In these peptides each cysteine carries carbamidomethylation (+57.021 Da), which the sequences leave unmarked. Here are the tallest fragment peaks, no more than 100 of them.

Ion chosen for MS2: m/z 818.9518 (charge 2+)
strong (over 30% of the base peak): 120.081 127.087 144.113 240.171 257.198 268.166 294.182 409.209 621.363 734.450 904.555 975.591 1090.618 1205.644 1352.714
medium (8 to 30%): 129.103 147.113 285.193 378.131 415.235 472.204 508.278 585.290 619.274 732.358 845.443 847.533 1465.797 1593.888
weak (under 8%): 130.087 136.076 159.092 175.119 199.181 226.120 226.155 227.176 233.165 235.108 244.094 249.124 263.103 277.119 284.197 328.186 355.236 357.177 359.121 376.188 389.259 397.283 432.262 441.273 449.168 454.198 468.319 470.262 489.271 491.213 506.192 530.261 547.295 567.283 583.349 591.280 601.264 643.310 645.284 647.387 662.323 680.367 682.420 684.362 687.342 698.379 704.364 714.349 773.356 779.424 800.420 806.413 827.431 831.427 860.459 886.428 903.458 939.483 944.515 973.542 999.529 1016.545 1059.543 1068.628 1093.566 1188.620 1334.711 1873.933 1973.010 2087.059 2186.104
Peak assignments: immonium F (120.081) | y1-H2O+ (129.103) | y1-NH3+ (130.087) | a1+ (144.113) | y1+ (147.113) | int(LI-CO) (199.181) | int(LI) (227.176) | int(FD-CO) (235.108) | int(DAG) (244.094) | a2+ (257.198) | int(FD) (263.103) | b2-NH3+ (268.166) | int(GLI) (284.197) | b2+ (285.193) | y2+ (294.182) | int(LVD) (328.186) | int(AGLI) (355.236) | int(DAGL) (357.177) | int(DDAG) (359.121) | int(LFD) (376.188) | int(FDD) (378.131) | int(GLIL) (397.283) | y3+ (409.209) | b3-NH3+ (415.235) | b3+ (432.262) | int(ILVD) (441.273) | int(FDDA) (449.168) | int(LFDD) (491.213) | y4+ (508.278) | b4-NH3+ (530.261) | b4+ (547.295) | y5+ (621.363) | b5-NH3+ (645.284) | b5+ (662.323) | y6+ (734.450) | b7-NH3+ (773.356) | y7+ (847.533) | b8-NH3+ (886.428) | b8+ (903.458) | y8+ (904.555) | y9+ (975.591) | b9+ (1016.545) | y10+ (1090.618) | y11-NH3+ (1188.620) | y11+ (1205.644) | y12-H2O+ (1334.711) | y12+ (1352.714) | y13+ (1465.797)
Assignment: K[Carbamyl]LFDDAGLILVDFK
Certainty: 0.90
Close rivals: n/a
Taxon: Enterobacter cloacae
Precursor neutral mass: 1635.889 Da
Stretches of unproven order: none

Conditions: Source species: Enterobacter cloacae. Conditions of this sample: strain: ATCC 23355; material: cell lysate; extract: streptavidin enrichment of click-labelled proteins. Digestion of the proteins employed trypsin. The peptides were measured on Q Exactive Plus. Fragment m/z values are singly charged equivalents where a charge could be assigned, and as recorded otherwise.